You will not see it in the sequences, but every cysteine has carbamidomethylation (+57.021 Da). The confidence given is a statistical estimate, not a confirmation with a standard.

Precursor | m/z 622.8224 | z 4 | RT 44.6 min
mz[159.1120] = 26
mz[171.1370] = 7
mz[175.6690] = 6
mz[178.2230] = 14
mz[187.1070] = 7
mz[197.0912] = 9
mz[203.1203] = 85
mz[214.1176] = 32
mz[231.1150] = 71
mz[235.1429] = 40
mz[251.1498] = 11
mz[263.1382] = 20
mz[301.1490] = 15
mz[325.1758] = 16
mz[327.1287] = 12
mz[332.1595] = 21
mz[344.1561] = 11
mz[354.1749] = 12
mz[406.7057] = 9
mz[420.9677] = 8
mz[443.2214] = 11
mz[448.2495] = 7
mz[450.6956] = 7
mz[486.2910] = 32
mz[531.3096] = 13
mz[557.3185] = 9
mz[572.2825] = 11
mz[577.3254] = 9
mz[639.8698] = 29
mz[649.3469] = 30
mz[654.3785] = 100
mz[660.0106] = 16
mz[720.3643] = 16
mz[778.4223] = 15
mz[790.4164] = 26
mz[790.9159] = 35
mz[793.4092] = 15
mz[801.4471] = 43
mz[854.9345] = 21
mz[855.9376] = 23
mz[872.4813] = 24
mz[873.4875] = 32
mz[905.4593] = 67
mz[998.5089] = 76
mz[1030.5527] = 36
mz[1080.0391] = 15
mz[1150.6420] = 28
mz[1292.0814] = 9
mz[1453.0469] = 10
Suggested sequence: VMVYSVTEGEDKPLKYPVMFR
Reliability: 99%
Runners-up: none
Calculated monoisotopic mass: 2487.2542 Da | Bond coverage: 10 of 20 | From protein: Hydrogenase accessory protein HypB (MSMEI_2214, I7G7P8) | Residues: 177-197 | Taxon: Mycolicibacterium smegmatis | Precursor neutral mass: 2487.260 Da | Order taken from the database: V1-M2, S5-V6, G9-D11, P13-K15, P17-R21
Peak assignments:
* 203.1203 = a2
* 998.5089 = y17++
* 231.1150 = b2
* 905.4593 = y15++
* 235.1429 = int(VY-CO)
* 790.9159 = y13++ isotope
* 649.3469 = y5
* 639.8698 = y10++
* 1150.6420 = y9
* 790.4164 = y13++
* 159.1120 = int(SV-CO)
* 854.9345 = y14++
* 263.1382 = int(VY)
* 325.1758 = y5++
* 720.3643 = y18+++
* 1080.0391 = y18++
* 406.7057 = y6++
* 187.1070 = int(SV)

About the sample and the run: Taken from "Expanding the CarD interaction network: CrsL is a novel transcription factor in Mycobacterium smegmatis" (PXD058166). The specimen is from Mycolicibacterium smegmatis. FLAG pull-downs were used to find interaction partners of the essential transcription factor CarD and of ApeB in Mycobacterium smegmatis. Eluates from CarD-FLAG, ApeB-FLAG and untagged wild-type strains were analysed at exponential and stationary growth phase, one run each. Recorded for this sample: material: cells; genotype: ApeB-FLAG; treatment: anhydrotetracycline induction; dose: 10 ng/mL anhydrotetracycline; time: stationary phase (24 h); medium: Middlebrook 7H9 with 0.2% glycerol and 0.05% Tween 80; extract: anti-FLAG immunoprecipitation eluate. The proteins had been digested by trypsin. Setup: Orbitrap Fusion Lumos, HCD.